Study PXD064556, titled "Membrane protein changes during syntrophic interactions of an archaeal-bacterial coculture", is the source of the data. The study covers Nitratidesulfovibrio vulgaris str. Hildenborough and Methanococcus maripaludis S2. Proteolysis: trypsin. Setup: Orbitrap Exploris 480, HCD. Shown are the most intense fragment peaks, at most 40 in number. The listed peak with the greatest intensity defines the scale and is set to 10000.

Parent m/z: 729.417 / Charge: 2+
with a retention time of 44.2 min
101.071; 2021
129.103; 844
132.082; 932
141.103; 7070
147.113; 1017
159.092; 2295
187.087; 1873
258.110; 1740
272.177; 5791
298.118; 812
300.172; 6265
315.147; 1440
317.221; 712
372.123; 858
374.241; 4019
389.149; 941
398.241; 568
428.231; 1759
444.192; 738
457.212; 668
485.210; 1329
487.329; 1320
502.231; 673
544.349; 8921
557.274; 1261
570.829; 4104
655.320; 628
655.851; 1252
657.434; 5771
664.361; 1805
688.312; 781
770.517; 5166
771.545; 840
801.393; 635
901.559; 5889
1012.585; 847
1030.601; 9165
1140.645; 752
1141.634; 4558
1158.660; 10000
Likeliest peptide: LWQEMLIGIGGIK [0.99]
Molecular formula: C68H112N16O17S
Calculated mass: 1456.8112 Da
Intensity explained: 84%
Observed mass: 1456.819 Da
Residues the ladder does not order: L1-W2, G11-I12
Interpreted peaks: 101.071 [immonium Q], 129.103 [y1-H2O], 147.113 [y1], 159.092 [immonium W], 258.110 [int QE], 272.177 [a2], 300.172 [b2], 315.147 [int WQ], 317.221 [y3], 374.241 [y4], 389.149 [int QEM], 428.231 [b3], 444.192 [int WQE], 487.329 [y5], 544.349 [y6], 557.274 [b4], 570.829 [y11-H2O++], 657.434 [y7], 664.361 [y12-NH3++], 688.312 [b5], 770.517 [y8], 801.393 [b6], 901.559 [y9], 1012.585 [y10-H2O], 1030.601 [y10], 1140.645 [y11-H2O], 1141.634 [y11-NH3], 1158.660 [y11]